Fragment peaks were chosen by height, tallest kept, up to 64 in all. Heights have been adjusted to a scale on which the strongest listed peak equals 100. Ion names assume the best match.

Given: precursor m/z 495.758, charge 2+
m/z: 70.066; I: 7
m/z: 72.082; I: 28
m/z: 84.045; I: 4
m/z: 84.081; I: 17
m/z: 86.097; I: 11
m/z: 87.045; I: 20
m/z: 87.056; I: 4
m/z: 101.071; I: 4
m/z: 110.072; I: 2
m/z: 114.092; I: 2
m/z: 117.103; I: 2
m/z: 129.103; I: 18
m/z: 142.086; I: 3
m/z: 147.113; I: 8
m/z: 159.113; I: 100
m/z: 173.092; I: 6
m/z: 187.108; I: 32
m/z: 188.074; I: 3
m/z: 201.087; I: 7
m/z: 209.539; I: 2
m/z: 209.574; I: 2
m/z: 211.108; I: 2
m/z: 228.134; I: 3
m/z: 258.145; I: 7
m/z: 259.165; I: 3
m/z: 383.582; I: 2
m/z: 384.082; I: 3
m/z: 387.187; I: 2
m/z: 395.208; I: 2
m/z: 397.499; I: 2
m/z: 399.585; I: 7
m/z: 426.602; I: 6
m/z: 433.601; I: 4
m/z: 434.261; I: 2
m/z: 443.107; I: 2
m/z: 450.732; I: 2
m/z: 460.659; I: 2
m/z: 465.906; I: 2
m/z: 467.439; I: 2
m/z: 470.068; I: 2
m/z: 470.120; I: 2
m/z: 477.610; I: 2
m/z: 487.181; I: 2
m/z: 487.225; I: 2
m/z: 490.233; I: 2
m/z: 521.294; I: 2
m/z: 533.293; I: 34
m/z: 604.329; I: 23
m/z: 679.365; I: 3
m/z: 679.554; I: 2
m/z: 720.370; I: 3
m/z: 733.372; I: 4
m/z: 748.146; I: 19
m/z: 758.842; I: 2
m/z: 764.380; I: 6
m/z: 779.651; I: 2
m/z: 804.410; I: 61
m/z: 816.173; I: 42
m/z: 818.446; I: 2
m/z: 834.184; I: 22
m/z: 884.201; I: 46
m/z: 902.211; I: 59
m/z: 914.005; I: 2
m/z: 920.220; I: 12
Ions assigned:
147.11: y1 +K
533.29: y5
604.33: y6 +A
733.37: y7 +E
804.41: y8 +A
187.11: b2 +SV
258.15: b3 +A
387.19: b4 +E
129.10: y1-H2O
159.11: a2
173.09: int. AE-CO
201.09: int. AE
70.07: P immonium
72.08: V immonium
84.05: E-H2O immonium
84.08: K-NH3 immonium
Leading candidate: SVAEAPSTTK
Certainty: confident, 99%
Modified residues: none; Chemical formula: C41H71N11O17; Taxon: Homo sapiens; Precursor neutral mass: 989.501 Da; Stretches of unproven order: S1-V2, P6-T9

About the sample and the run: Source species: Homo sapiens. Recorded for this sample: material: lung tumor tissue; clinical group: non-small cell lung carcinoma; extract: MHC class I immunoprecipitation (W6/32), eluted peptides. Was there a digestion step? No, the peptides were measured without protease treatment. Note that the instrument was orbitrap.